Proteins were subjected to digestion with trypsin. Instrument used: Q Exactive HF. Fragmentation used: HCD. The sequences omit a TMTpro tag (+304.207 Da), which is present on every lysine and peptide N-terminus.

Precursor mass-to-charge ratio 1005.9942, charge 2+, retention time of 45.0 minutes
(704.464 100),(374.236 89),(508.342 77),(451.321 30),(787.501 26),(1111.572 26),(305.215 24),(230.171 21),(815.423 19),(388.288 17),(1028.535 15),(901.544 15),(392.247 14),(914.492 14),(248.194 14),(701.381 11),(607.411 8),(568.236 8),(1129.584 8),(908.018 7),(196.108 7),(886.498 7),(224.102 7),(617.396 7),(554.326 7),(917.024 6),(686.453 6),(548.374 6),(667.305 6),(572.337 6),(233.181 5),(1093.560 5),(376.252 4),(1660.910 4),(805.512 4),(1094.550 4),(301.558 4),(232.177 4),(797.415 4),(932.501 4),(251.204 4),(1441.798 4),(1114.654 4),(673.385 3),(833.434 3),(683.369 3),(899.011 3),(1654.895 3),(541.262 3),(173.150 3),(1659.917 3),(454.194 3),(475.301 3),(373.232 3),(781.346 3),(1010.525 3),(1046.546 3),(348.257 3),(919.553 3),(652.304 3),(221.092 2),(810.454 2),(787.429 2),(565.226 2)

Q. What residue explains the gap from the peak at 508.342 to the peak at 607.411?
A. A gap of 99.069 fits valine (V), residue mass 99.068.

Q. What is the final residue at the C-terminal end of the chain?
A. Lysine (K)

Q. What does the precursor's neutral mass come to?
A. Evaluating 2 × (m/z − 1.00728) gives 2009.974 Da.

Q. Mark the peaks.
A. 451.321 [y1], 508.342 [y2], 607.411 [y3], 704.464 [y4], 686.453 [y4-H2O], 787.501 [y5-H3PO4], 901.544 [y6-H3PO4], 1114.654 [y8-H3PO4], 1441.798 [y11-H3PO4], 572.337 [b3-H3PO4], 652.304 [b3-H2O], 701.381 [b4-H3PO4], 781.346 [b4-H2O], 815.423 [b5-H3PO4], 914.492 [b6-H3PO4], 1028.535 [b7-H3PO4], 541.262 [a2], 305.215 [intact tag]

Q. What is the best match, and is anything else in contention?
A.
- S[Phospho]PTENVNT[Phospho]PVGK, probability 98%

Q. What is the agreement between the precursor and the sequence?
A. From the calculated m/z, 1005.9933, an error of +0.9 ppm follows.

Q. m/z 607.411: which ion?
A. The identity of the m/z 607.411 peak is y3: the last 3 residues (VGK), charge 1+.

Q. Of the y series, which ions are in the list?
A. y1, y2, y3 and y4.